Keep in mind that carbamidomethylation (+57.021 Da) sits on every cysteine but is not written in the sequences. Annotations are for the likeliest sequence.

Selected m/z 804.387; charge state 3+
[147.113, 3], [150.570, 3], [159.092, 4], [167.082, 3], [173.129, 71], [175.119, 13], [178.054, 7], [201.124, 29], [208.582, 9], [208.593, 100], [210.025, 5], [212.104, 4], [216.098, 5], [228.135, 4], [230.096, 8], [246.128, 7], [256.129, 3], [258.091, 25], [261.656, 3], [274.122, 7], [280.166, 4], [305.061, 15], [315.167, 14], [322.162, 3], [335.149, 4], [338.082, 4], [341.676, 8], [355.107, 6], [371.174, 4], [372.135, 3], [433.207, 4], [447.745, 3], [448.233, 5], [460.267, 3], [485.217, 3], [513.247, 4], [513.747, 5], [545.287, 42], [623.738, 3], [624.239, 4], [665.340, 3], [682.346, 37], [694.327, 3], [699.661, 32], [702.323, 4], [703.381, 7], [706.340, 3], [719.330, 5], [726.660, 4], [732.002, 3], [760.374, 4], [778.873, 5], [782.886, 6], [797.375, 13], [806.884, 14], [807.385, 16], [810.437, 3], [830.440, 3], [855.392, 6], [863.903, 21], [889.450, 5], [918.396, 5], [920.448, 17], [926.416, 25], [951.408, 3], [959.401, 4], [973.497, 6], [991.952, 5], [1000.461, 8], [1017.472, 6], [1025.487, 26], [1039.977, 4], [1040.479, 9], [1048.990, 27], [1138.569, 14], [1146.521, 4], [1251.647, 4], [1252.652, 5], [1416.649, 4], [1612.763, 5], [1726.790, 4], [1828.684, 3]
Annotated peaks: a2 = 173.129; y1 = 175.119; b2 = 201.124; int NP = 212.104; int IN = 228.135; int PC-CO = 230.096; int CL-CO = 246.128; int PC = 258.091; int CL = 274.122; b3 = 315.167; y2 = 335.149; y5^2 = 341.676; int PCL = 371.174; int NPC = 372.135; y3 = 448.233; int INPC = 485.217; y8^2 = 513.247; y4 = 545.287; y5 = 682.346; y18^3 = 699.661; y11^2 = 706.340; y6 = 797.375; y14^2 = 806.884; y14^2 isotope = 807.385; y15-NH3^2 = 855.392; y15^2 = 863.903; y16^2 = 920.448; y7 = 926.416; y17-NH3^2 = 991.952; b10 = 1000.461; y8 = 1025.487; y18-H2O^2 = 1039.977; y18-NH3^2 = 1040.479; y18^2 = 1048.990; y9 = 1138.569; y10 = 1251.647; y10 isotope = 1252.652; y14 = 1612.763; y15 = 1726.790
ID: SINPCLNGGSCLLVEDHPLCR (probable)
Mods: only the fixed ones
Chemical formula: C99H163N31O33S3
Theoretical neutral mass: 2410.1192 Da
Bonds covered: 16 of 20
From protein: Coagulation factor XII (F12, Q80YC5)
Protein positions: 179-199
Observed mass: 2410.139 Da
Order taken from the database: S1-I2, P4-C5, G8-S10

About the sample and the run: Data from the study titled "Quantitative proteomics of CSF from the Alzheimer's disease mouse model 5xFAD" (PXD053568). Taxonomy: Mus musculus. Sample details: material: cerebrospinal fluid. The peptides come from proteins digested with trypsin. Mass spectrometer: Q Exactive HF. Fragmentation method: HCD.